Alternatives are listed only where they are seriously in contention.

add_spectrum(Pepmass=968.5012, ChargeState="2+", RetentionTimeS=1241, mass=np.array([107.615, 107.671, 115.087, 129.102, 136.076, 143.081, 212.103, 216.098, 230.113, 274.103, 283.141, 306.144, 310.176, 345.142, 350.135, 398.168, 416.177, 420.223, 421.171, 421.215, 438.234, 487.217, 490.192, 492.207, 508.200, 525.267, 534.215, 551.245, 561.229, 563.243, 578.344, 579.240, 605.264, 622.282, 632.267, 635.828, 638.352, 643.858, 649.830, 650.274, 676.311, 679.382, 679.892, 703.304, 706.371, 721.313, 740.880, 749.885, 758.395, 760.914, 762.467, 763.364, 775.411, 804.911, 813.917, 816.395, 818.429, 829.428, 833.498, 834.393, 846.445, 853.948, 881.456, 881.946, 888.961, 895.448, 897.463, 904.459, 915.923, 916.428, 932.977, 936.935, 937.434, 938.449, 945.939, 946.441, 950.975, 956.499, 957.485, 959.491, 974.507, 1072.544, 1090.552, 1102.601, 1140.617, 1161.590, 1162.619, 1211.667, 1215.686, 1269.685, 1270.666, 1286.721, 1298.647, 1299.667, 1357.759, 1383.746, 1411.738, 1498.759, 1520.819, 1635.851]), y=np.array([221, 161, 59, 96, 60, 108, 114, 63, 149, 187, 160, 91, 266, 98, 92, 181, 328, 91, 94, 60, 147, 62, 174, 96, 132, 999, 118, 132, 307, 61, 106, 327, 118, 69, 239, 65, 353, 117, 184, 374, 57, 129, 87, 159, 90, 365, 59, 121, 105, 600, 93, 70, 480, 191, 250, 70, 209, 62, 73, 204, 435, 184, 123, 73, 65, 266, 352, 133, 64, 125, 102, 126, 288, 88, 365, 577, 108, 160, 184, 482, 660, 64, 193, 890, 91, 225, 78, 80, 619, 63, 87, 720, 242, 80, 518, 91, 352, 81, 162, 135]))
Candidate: AASADYAALKQAHISQYK (very high, 99%)
Mods: none | Calculated monoisotopic mass: 1934.9850 Da | Share of listed intensity explained: 78% | Backbone bonds with an ion: 17 of 17 | From protein: Glycosyl hydrolase (Amuc_1120, B2UR61) | Taxon: Akkermansia muciniphila
Ion assignments: 115.087: a2 | 129.102: y1-H2O | 136.076: imm Y | 143.081: b2 | 212.103: b3-H2O | 216.098: int(SQ) | 230.113: b3 | 274.103: int(SAD) | 283.141: b4-H2O | 306.144: int(YAA) | 310.176: y2 | 345.142: int(ASAD) | 350.135: int(ADY) | 398.168: b5-H2O | 416.177: b5 | 420.223: y3-H2O | 421.171: int(ADYA) | 438.234: y3 | 525.267: y4 | 551.245: a6 | 561.229: b6-H2O | 579.240: b6 | 622.282: a7 | 632.267: b7-H2O | 638.352: y5 | 643.858: y11(2+) | 649.830: b13(2+) | 650.274: b7 | 679.382: y12(2+) | 703.304: b8-H2O | 706.371: b14(2+) | 721.313: b8 | 740.880: b15-H2O(2+) | 749.885: b15(2+) | 760.914: y13(2+) | 775.411: y6 | 804.911: b16-H2O(2+) | 813.917: b16(2+) | 816.395: b9-H2O | 818.429: y14(2+) | 829.428: y7-NH3 | 834.393: b9 | 846.445: y7 | 853.948: y15(2+) | 895.448: b17(2+) | 897.463: y16(2+) | 932.977: y17(2+) | 956.499: y8-H2O | 957.485: y8-NH3 | 959.491: parent-H2O(2+) | 974.507: y8 | 1072.544: b11-H2O | 1090.552: b11 | 1102.601: y9 | 1161.590: b12 | 1215.686: y10 | 1269.685: y11-NH3 | 1286.721: y11 | 1298.647: b13 | 1357.759: y12 | 1411.738: b14 | 1498.759: b15 | 1520.819: y13 | 1635.851: y14

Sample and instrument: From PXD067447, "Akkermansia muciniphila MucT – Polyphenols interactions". The sample under study is from Akkermansia muciniphila ATCC BAA-835. Experimental condition: strain: MucT (ATCC BAA-835); material: cells; medium: basal medium; treatment: vehicle control; time: 12 h. The sample was digested using trypsin. The measurements used Orbitrap Exploris 480 as the mass spectrometer and HCD for fragmentation.